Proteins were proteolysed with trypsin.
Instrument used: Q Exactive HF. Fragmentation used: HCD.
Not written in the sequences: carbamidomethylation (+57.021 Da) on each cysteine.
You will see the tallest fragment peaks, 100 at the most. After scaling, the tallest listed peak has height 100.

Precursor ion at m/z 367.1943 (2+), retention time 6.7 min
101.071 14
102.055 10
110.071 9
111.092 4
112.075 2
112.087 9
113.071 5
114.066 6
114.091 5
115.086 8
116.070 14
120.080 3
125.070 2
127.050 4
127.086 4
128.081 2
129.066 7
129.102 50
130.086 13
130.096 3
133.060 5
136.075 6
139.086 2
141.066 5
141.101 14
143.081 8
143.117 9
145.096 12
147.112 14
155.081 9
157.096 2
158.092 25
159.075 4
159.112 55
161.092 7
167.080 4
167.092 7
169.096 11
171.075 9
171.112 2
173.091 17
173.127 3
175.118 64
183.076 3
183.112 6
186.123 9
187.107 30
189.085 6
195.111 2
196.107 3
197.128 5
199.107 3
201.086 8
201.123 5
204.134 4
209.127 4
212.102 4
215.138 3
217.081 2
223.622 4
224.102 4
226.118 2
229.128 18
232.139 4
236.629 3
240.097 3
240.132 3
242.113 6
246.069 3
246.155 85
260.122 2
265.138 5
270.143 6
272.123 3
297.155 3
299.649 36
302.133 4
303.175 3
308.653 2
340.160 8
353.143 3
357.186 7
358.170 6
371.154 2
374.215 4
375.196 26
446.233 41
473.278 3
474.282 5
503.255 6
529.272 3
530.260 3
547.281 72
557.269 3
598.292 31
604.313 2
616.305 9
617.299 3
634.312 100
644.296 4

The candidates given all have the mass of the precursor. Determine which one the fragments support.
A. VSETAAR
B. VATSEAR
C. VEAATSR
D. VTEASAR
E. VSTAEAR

Option E. Matching b and y ions: 5 for A, 5 for B, 2 for C, 4 for D and 8 for E.

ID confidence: confident, 99%
Interpreted peaks:
- 634.312: y6
- 246.155: y2
- 547.281: y5
- 175.118: y1
- 159.112: a2
- 446.233: y4
- 187.107: b2
- 375.196: y3
- 158.092: y1-NH3
- 229.128: y2-NH3
- 173.091: internal TA
- 145.096: internal TA-CO
- 169.096: b2-H2O
- 102.055: imm(E)
- 155.081: internal TA-H2O
- 112.087: imm(R-NH3)
- 171.075: internal ST-H2O
- 616.305: y6-H2O
- 201.086: internal AE
- 161.092: internal ST-CO
- 357.186: y3-H2O
- 358.170: y3-NH3
- 242.113: internal STA-H2O
- 270.143: b3-H2O
- 189.085: internal ST
- 265.138: y5-H2O(2+)
- 302.133: internal TAE
- 223.622: y4(2+)
- 529.272: y5-H2O
- 530.260: y5-NH3
- 272.123: internal AEA
- 183.076: internal AE-H2O
- 308.653: y6-H2O(2+)
- 260.122: internal STA